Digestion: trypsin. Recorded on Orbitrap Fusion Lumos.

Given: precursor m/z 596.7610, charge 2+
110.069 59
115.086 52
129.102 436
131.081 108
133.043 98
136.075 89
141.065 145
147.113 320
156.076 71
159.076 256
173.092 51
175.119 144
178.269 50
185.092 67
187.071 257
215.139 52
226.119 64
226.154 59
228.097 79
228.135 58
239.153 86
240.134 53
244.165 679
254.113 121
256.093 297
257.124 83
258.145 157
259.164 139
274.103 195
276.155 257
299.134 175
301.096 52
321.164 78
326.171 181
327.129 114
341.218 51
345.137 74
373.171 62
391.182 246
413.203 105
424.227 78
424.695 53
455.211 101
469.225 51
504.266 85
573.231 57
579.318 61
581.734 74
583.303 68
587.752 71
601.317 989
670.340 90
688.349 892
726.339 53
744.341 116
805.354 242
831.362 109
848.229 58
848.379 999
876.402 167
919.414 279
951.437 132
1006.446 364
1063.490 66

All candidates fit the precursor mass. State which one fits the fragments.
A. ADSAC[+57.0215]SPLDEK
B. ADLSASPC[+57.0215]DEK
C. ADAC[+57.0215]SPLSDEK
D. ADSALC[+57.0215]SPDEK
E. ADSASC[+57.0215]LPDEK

The answer is A.

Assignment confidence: high, 99%
Annotated peaks:
  129.102 y1-18
  133.043 imm. C(cam)
  147.113 y1
  159.076 a2
  185.092 int. SP
  187.071 b2
  256.093 b3-18
  258.145 y2-18
  274.103 b3
  276.155 y2
  326.171 int. PLD
  327.129 b4-18
  345.137 b4
  373.171 y3-18
  391.182 y3
  413.203 int. SPLD
  424.695 y7(2+)
  455.211 int. PLDE
  504.266 y4
  583.303 y5-18
  587.752 p-18(2+)
  601.317 y5
  670.340 y6-18
  688.349 y6
  831.362 y7-17
  848.379 y7
  919.414 y8
  1006.446 y9